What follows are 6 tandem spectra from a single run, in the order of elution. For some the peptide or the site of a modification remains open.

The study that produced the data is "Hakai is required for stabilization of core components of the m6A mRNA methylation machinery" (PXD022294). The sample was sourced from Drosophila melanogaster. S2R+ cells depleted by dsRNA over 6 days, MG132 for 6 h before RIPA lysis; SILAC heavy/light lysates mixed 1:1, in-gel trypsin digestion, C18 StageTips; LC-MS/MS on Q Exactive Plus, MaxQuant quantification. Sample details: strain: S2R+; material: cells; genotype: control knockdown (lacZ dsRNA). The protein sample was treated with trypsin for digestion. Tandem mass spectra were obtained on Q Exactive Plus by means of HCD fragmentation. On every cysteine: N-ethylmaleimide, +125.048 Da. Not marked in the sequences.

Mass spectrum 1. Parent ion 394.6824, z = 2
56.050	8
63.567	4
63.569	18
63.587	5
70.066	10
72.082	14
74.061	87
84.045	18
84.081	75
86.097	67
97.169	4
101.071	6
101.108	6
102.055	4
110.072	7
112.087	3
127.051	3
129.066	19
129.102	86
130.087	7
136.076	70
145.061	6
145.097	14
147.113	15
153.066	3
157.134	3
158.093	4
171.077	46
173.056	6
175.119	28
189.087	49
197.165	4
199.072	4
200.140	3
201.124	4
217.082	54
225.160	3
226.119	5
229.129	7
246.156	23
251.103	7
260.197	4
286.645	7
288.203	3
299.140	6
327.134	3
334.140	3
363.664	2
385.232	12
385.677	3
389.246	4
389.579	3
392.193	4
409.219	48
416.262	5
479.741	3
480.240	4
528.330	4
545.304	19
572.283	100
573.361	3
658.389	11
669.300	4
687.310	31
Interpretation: no confident match

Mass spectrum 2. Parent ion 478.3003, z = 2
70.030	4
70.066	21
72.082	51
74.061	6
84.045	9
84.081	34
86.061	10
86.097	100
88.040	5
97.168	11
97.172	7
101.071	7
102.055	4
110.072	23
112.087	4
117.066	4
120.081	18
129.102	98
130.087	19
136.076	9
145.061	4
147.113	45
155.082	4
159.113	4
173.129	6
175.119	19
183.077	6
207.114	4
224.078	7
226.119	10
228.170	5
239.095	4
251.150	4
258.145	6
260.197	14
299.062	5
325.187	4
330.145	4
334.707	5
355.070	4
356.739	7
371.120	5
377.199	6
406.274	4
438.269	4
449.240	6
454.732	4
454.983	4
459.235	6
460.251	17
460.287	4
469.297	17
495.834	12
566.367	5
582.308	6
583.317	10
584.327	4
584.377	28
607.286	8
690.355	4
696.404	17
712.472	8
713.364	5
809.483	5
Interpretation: GSVKPNLLK (90%)
Identified fragments:
- immonium P, 70.066
- immonium V, 72.082
- immonium K-NH3, 84.081
- immonium L/I, 86.097
- a2+, 117.066
- y1-H2O+, 129.102
- y1-NH3+, 130.087
- b2+, 145.061
- y1+, 147.113
- b3-H2O+, 226.119
- int VK, 228.170
- y2+, 260.197
- int PNL, 325.187
- y6++, 356.739
- y7++, 406.274
- int PNLL, 438.269
- precursor-H2O++, 469.297
- b6+, 583.317
- y5+, 584.377
- b7+, 696.404
- y6+, 712.472
- b8+, 809.483

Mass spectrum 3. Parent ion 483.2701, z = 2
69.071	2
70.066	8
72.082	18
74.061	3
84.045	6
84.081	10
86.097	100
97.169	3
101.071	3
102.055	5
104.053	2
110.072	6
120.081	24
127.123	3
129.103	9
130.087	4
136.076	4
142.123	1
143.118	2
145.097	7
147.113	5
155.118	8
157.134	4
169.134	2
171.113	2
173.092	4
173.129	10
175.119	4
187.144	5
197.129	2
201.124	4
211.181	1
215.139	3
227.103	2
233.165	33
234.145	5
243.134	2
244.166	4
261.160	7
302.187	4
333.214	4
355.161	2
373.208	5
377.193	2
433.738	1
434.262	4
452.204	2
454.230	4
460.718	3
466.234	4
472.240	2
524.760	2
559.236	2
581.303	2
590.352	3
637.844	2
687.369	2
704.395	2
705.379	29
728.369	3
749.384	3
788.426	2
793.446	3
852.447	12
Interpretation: TAEAFIVSK (40%)
Identified fragments:
- immonium V, 72.082
- a1+, 74.061
- immonium E-H2O, 84.045
- immonium K-NH3, 84.081
- immonium L/I, 86.097
- immonium E, 102.055
- immonium F, 120.081
- y1-H2O+, 129.103
- y1-NH3+, 130.087
- a2+, 145.097
- y1+, 147.113
- b2+, 173.092
- y4-NH3++, 215.139
- int FI-CO, 233.165
- y2+, 234.145
- int FI, 261.160
- y3+, 333.214
- b4-H2O+, 355.161
- y7+, 793.446

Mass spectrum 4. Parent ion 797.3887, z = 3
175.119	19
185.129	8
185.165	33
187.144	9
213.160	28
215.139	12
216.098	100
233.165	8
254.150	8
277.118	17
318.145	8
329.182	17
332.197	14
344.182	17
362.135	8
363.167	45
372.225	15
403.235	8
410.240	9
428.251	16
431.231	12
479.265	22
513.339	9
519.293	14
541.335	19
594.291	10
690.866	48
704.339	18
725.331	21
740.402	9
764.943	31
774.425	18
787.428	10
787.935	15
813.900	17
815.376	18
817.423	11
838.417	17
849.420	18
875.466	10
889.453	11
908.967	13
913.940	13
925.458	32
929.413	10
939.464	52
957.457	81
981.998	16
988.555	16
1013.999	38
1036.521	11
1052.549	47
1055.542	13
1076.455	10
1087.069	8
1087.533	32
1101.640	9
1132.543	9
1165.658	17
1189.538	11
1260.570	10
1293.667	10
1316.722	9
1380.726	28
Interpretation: no confident match

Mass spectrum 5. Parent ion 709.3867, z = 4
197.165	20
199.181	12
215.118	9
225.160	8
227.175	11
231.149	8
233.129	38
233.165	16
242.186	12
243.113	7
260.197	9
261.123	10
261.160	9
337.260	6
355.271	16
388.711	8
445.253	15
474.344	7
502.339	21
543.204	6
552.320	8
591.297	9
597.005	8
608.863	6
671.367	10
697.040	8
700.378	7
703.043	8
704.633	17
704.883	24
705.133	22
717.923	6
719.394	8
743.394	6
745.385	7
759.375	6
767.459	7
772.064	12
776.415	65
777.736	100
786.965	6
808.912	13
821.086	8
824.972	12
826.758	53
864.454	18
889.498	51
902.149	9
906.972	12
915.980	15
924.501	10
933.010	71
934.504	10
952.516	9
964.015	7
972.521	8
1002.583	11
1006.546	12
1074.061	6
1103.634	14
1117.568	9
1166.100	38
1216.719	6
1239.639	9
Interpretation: unidentified

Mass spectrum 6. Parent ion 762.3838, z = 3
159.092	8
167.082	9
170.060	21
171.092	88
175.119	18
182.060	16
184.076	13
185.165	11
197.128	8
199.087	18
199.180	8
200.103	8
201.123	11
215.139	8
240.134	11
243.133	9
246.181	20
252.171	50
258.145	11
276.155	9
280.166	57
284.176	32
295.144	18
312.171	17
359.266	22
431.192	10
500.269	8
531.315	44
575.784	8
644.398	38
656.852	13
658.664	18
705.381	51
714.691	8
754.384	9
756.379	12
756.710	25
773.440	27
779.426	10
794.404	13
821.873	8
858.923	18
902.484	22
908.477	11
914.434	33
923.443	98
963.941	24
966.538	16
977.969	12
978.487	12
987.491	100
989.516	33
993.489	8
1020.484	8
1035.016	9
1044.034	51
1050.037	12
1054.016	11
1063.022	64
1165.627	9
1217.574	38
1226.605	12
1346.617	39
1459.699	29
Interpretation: none found